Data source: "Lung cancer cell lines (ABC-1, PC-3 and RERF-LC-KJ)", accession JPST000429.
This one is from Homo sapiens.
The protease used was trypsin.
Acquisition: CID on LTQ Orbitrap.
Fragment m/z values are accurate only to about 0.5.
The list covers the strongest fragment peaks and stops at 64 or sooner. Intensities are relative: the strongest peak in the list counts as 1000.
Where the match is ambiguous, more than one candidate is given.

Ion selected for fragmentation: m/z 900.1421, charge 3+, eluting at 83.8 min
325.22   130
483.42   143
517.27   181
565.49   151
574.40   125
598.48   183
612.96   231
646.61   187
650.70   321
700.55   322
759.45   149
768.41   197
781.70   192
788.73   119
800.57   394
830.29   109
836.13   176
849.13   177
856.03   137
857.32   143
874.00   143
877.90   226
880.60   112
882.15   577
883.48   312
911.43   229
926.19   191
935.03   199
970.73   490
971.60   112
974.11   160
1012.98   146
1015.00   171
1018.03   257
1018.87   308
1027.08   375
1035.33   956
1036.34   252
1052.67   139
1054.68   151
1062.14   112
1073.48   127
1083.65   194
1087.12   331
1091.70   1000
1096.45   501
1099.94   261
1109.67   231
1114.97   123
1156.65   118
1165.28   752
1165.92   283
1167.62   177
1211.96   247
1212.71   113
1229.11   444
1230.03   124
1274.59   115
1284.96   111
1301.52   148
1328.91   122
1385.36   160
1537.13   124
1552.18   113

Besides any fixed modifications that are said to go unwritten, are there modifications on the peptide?
No, none.

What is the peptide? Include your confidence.
QLQFLETQLAQVSQHVSDLEEQK, probability 0.90

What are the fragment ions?
- b4, 517.27
- y11²⁺ or b11²⁺, 650.70
- b12²⁺, 700.55
- b6, 759.45
- y7-H2O, 830.29
- y15²⁺, 856.03
- b16²⁺, 926.19
- y17²⁺, 970.73
- b18-H2O²⁺, 1018.03
- b18²⁺, 1027.08
- y18²⁺, 1035.33
- b19²⁺ or b9-H2O, 1083.65
- y19²⁺, 1091.70
- y20²⁺, 1165.28
- y21²⁺, 1229.11

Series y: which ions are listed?
y15, y17, y18, y19, y20 and y21.

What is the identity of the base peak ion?
The signal at m/z 1091.70 corresponds to y19²⁺, namely the last 19 residues (LETQLAQVSQHVSDLEEQK), charge 2+.